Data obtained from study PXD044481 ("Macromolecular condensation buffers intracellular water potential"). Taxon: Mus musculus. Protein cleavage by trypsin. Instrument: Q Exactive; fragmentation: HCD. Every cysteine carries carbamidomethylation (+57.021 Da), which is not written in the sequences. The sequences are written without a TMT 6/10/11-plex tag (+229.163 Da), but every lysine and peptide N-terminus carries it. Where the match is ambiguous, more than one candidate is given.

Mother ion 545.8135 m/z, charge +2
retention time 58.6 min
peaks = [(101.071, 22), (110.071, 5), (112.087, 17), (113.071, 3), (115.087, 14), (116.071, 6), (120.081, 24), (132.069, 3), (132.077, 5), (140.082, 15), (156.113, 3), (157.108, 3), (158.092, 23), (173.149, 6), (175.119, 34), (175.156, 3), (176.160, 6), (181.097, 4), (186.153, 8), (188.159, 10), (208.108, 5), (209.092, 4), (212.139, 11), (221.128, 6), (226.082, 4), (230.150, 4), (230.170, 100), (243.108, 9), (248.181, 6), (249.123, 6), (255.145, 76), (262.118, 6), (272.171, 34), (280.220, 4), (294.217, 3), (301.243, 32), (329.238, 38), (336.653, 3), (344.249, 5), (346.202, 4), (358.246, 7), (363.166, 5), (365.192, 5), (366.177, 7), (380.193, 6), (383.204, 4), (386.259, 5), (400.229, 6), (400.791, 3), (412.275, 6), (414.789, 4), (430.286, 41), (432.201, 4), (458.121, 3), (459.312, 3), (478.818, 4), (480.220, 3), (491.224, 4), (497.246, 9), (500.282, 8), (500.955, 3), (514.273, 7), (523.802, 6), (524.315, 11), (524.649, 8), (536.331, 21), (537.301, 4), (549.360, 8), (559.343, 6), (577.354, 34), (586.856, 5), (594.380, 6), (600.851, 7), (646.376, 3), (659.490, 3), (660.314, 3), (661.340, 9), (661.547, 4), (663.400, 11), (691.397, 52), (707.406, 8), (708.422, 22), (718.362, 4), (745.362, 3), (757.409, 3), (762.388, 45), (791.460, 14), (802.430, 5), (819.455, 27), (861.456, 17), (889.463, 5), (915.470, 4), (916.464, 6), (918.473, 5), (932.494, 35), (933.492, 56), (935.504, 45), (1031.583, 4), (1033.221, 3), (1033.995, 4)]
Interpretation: VTFNQPR, 99%
Monoisotopic mass: 1089.6134 Da
Matched intensity: 59%
Backbone bonds with an ion: 6 of 6
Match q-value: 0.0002
Source protein: Latent-transforming growth factor beta-binding protein 4 (Ltbp4, Q8K4G1)
Location: 485-491
Protein's organism: Mus musculus
Order not fixed by the main ion series: none
Labelled peaks:
175.12	y(1)
272.17	y(2)
400.23	y(3)
514.27	y(4)
661.34	y(5)
762.39	y(6)
329.24	b(1)
430.29	b(2)
577.35	b(3)
691.40	b(4)
819.46	b(5)
157.11	y(1)-H2O
158.09	y(1)-NH3
255.15	y(2)-NH3
383.20	y(3)-NH3
497.25	y(4)-NH3
249.12	y(4)-NH3 2+
745.36	y(6)-NH3
412.28	b(2)-H2O
559.34	b(3)-H2O
802.43	b(5)-NH3
301.24	a(1)
549.36	a(3)
663.40	a(4)
791.46	a(5)
537.30	precursor-NH3 2+
243.11	internal-NQ
262.12	internal-FN
363.17	internal-TFN
491.22	internal-TFNQ
101.07	Imm-Q
112.09	Imm-R-NH3
120.08	Imm-F
230.17	cleaved tag